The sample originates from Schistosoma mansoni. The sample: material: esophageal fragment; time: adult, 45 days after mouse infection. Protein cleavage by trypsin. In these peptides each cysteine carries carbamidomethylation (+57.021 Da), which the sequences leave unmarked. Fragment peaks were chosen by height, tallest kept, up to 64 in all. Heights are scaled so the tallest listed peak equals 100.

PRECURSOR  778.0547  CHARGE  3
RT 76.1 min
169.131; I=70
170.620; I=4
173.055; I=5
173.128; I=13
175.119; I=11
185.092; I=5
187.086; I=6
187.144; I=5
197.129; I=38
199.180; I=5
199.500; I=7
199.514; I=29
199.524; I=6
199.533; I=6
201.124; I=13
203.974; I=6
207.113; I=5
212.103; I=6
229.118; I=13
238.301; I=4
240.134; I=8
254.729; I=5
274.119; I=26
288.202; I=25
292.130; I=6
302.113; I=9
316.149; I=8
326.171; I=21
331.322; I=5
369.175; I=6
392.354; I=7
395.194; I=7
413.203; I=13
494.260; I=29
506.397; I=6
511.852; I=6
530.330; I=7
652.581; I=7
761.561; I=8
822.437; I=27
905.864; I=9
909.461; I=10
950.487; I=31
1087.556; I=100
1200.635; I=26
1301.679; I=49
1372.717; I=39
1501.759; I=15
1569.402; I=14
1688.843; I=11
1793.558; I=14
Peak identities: y1 at 175.12, y2 at 288.20, y4 at 530.33, y6 at 822.44, y7 at 950.49, y8 at 1087.56, y9 at 1200.64, y10 at 1301.68, y11 at 1372.72, y12 at 1501.76, b2 at 173.06, b3-H2O at 302.11, a3 at 292.13, int PV-CO at 169.13, int PV at 197.13, int VE-CO at 201.12, int VE at 229.12, int VES at 316.15, int PVE at 326.17, int PVES at 413.20
Peptide: DGFPVESVEATLHQYELEIR, probability 0.99
Elemental formula: C104H158N26O35
Theoretical neutral mass: 2331.1383 Da
Intensity explained: 65%
Cleavages seen: 11 of 19
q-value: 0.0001
Observed mass: 2331.142 Da
Residues whose order the peaks leave open: D1-G2, F3-V8, Y15-E16, L17-E18